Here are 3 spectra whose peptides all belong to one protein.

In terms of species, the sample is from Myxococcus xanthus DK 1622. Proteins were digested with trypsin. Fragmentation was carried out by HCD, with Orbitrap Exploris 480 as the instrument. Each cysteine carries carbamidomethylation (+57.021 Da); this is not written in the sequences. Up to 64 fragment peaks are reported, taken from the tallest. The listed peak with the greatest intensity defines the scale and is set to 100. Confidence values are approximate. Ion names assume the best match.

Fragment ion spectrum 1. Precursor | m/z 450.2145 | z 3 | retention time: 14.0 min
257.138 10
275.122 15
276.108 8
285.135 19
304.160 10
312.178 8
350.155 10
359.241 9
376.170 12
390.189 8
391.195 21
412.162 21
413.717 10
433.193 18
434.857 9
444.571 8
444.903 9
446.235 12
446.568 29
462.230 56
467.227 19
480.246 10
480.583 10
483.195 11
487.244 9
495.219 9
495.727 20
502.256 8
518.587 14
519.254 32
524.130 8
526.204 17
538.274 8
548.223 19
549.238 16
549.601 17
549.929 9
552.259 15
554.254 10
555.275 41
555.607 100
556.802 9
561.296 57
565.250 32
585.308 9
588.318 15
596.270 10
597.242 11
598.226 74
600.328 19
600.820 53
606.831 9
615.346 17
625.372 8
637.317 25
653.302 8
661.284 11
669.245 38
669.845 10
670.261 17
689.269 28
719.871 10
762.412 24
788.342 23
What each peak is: 304.16 is y(2) +ER; 391.20 is y(3) +S; 462.23 is y(4) +A; 561.30 is y(5) +V; 526.20 is b(4); 689.27 is b(5) +Y; 788.34 is b(6) +V
Candidate sequences:
  LHCDYVVASER (99%)

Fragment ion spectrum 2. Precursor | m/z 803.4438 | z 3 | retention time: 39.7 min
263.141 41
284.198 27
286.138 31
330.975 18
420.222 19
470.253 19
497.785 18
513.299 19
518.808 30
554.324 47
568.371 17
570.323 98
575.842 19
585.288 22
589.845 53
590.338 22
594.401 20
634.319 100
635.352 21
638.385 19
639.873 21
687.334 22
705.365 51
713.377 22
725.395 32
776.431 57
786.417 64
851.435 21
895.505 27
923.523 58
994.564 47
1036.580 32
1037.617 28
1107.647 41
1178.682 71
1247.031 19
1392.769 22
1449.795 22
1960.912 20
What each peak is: 263.14 is y(2) +ML; 635.35 is y(6); 284.20 is b(3) +ALV; 470.25 is b(5) +DA; 585.29 is b(6) +D; 713.38 is b(7) +K; 923.52 is b(9) +PI; 518.81 is b(10)^2 +L; 1107.65 is b(11) +A; 554.32 is b(11)^2; 1178.68 is b(12) +A; 589.85 is b(12)^2; 1392.77 is b(14) +VD; 1449.80 is b(15) +G; 725.40 is b(15)^2; 286.14 is internal-VDA
Candidate sequences:
  ALVDADKPILAAVDGPAVGIGTTML (99%)

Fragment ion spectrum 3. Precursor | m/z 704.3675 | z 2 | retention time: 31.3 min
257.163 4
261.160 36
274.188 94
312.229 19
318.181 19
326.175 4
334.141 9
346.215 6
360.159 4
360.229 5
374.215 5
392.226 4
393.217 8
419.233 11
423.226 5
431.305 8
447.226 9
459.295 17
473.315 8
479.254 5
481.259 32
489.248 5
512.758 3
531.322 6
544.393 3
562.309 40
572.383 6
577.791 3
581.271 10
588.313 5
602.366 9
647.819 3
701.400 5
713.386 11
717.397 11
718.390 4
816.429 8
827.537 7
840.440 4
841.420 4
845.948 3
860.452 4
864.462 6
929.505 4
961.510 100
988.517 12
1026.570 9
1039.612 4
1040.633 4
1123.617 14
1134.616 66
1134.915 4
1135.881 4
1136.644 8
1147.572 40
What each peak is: 531.32 is y(5); 602.37 is y(6) +A; 717.40 is y(7) +D; 864.46 is y(8) +F; 961.51 is y(9) +P; 481.26 is y(9)^2; 1147.57 is y(11) +GE; 647.82 is y(12)^2 +F; 261.16 is b(2) +LF; 318.18 is b(3) +G; 447.23 is b(4) +E; 334.14 is internal-FGE; 360.16 is internal-PFD
Candidate sequences:
  LFGEPFDAATALR (99%)

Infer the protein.
Enoyl-CoA hydratase/isomerase family protein (MXAN_7157, Q1CWF3).

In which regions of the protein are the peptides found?
ALVDADKPILAAVDGPAVGIGTTML (87-111), LHCDYVVASER (112-122), LFGEPFDAATALR (158-170).

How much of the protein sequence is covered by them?
49 of 250 residues covered (20%).